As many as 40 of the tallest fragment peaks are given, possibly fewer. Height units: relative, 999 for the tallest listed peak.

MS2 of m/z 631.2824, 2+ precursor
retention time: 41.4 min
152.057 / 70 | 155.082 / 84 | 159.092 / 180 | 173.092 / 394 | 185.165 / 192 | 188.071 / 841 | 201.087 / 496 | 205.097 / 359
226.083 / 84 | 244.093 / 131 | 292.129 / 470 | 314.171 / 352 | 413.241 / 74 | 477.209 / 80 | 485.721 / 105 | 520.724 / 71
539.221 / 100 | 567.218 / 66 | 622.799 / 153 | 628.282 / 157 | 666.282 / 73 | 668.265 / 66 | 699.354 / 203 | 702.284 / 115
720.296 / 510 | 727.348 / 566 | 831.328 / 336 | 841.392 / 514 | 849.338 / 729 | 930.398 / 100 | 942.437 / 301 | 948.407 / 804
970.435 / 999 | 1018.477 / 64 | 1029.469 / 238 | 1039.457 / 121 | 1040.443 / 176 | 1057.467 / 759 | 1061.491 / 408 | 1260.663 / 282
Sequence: NERNNVNESW [almost certain, 99%]
Modified residues: none | Monoisotopic mass: 1260.5483 Da | Matched intensity: 47% | Cleavages seen: 6 of 9 | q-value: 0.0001 | Protein match: SERTA domain-containing protein 4 (SERTAD4, Q9NUC0) | Position in protein: 323-332
Annotation:
ion	m/z
y1	205.10
y2	292.13
y8	1018.48
b2	244.09
b5	628.28
b6	727.35
b7	841.39
b8	970.44
b8^2	485.72
b9	1057.47
b2-H2O	226.08
b8-NH3^2	477.21
b9-H2O	1039.46
b9-NH3	1040.44
b9-NH3^2	520.72
a6	699.35
a8	942.44
a9	1029.47
imm W	159.09
Probable co-eluting peptide: AEIVEGENHTY (2+, m/z 631.29): b2 201.09, b3 314.17, b4 413.24, y6 720.30, y7 849.34, y8 948.41, y9 1061.49

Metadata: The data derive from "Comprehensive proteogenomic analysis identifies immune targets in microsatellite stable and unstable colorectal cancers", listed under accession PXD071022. Sample source (organism): Homo sapiens. Which protease was used? None; the peptides were measured undigested. Spectrometer: Orbitrap Ascend.